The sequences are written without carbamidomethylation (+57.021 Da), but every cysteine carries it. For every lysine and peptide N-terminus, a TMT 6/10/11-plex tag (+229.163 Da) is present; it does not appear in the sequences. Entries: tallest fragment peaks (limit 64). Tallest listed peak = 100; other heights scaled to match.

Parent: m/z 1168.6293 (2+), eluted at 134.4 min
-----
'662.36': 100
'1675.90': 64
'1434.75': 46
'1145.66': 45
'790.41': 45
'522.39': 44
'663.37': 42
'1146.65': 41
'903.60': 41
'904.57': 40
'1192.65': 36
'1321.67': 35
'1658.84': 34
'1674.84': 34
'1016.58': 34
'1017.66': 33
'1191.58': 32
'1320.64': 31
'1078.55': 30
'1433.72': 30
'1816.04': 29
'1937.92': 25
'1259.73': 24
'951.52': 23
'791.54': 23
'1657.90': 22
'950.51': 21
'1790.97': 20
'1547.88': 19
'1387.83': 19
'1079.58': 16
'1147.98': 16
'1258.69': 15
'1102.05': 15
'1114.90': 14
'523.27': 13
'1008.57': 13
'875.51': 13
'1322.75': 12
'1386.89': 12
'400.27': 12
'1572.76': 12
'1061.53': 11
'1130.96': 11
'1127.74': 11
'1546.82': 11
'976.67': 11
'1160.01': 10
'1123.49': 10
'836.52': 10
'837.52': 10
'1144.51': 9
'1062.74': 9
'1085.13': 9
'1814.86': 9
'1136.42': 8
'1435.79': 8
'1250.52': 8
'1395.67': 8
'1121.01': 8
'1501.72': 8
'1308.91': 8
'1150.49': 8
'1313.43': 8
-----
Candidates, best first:
1) AVFDQIIELQNAQDAIYR - 0.99
Mods: only the fixed ones
Molecular formula: C102[13C]4H167N26[15N]O32
Bonds covered: 10 of 17
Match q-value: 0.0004
Organism: Homo sapiens
Measured neutral mass: 2335.244 Da
Fragment assignments: 400.27 -> b2, 522.39 -> y4, 523.27 -> y4 M+1, 662.36 -> b4, 663.37 -> b4 M+1, 790.41 -> b5, 791.54 -> b5 M+1, 836.52 -> y7, 875.51 -> a6, 903.60 -> b6, 950.51 -> y8, 1016.58 -> b7, 1061.53 -> y9-NH3, 1078.55 -> y9, 1079.58 -> y9 M+1, 1127.74 -> b8-H2O, 1145.66 -> b8, 1146.65 -> b8 M+1, 1191.58 -> y10, 1258.69 -> b9, 1320.64 -> y11, 1386.89 -> b10, 1433.72 -> y12, 1546.82 -> y13, 1657.90 -> y14-NH3, 1674.84 -> y14, 1814.86 -> b14

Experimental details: Source species: Homo sapiens. Sample conditions: fraction: 17. Protein digestion was performed with trypsin. Instrument = Orbitrap Fusion Lumos; fragmentation = CID. Expect fragment mass errors of up to 0.5 m/z.